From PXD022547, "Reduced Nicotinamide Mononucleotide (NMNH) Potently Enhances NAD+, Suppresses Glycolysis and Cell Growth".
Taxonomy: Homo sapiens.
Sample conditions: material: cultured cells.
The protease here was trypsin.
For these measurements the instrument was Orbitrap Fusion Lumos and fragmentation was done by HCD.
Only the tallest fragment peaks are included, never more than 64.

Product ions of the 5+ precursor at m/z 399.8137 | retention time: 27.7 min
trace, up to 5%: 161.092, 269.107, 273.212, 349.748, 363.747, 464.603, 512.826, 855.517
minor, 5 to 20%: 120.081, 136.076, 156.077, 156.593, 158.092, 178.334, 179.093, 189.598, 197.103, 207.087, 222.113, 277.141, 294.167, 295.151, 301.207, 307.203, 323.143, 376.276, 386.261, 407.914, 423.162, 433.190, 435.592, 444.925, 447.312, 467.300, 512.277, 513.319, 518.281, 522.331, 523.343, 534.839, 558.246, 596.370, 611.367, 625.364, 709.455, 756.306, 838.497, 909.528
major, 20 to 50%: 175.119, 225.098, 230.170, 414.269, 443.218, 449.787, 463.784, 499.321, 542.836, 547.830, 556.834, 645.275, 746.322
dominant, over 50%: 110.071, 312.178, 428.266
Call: (+229.16)-AVGRLEAVSHTSDMHR
Chance of being right: 99%
Modifications: a TMT 6/10/11-plex tag on the N-terminus | Elemental formula: C80[13C]4H140N27[15N]O26S | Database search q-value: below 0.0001 | Organism: Homo sapiens | Order taken from the database: V2-R4
Labelled peaks:
* 110.07 = immonium H
* 156.59 = y2^2+
* 158.09 = y1-NH3
* 175.12 = y1
* 197.10 = int(SH-CO)
* 207.09 = int(SH-H2O)
* 222.11 = y3^2+
* 225.10 = int(SH)
* 230.17 = whole tag
* 269.11 = int(MH)
* 273.21 = a1
* 294.17 = y2-H2O
* 295.15 = y2-NH3
* 301.21 = b1
* 307.20 = b4^2+
* 312.18 = y2
* 323.14 = y5^2+
* 363.75 = b5^2+
* 428.27 = b6^2+
* 433.19 = y7-H2O^2+
* 443.22 = y3
* 463.78 = b7^2+
* 513.32 = b8^2+
* 518.28 = b13^3+
* 547.83 = b9-H2O^2+
* 556.83 = b9^2+
* 558.25 = y4
* 596.37 = b4-NH3
* 625.36 = b10^2+
* 645.28 = y5
* 709.46 = b5-NH3
* 746.32 = y6
* 838.50 = b6-NH3
* 855.52 = b6
* 909.53 = b7-NH3